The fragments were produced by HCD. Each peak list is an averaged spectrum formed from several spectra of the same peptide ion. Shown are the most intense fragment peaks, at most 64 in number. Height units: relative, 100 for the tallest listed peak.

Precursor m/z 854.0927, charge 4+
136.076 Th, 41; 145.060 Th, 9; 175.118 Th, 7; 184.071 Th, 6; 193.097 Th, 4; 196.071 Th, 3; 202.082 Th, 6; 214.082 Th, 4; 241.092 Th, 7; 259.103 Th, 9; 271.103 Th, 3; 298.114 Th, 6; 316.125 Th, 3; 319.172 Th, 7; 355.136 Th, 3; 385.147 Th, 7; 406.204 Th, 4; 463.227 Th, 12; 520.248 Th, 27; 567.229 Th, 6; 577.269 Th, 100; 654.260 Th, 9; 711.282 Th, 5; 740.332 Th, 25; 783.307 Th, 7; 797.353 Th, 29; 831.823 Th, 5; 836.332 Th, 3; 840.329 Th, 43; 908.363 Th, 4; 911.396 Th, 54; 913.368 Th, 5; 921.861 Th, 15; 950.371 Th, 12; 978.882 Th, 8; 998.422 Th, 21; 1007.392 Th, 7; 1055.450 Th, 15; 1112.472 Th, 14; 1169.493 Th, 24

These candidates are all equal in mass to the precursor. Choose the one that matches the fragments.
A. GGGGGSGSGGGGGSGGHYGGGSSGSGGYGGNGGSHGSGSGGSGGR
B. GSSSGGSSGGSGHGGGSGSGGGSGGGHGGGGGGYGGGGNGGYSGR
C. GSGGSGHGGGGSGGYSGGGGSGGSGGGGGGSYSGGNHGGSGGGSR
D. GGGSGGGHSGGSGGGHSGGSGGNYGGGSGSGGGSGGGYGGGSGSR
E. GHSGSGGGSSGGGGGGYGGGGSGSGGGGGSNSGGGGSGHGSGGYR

Option D: GGGSGGGHSGGSGGGHSGGSGGNYGGGSGSGGGSGGGYGGGSGSR. The matched b and y ions number 2 for A, 4 for B, 9 for C, 24 for D and 1 for E.

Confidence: firm
Fragment matches: 577.27 [y(7)] | 911.40 [y(11)] | 840.33 [b(23)^2] | 136.08 [Y immonium] | 797.35 [y(9)] | 520.25 [y(6)] | 740.33 [y(8)] | 1169.49 [y(15)] | 998.42 [y(12)] | 921.86 [b(24)^2] | 1055.45 [y(13)] | 1112.47 [y(14)] | 950.37 [b(25)^2] | 463.23 [y(5)] | 259.10 [b(4)] | 145.06 [internal GS] | 654.26 [b(9)] | 978.88 [b(26)^2] | 1007.39 [b(27)^2] | 319.17 [y(3)] | 783.31 [b(22)^2] | 241.09 [b(4)-H2O] | 175.12 [y(1)] | 567.23 [b(8)] | 202.08 [internal GGS] | 298.11 [b(5)-H2O] | 184.07 [internal GGS-H2O] | 831.82 [b(23)-NH3^2] | 711.28 [b(10)] | 406.20 [y(4)] | 355.14 [b(6)-H2O] | 316.13 [b(5)]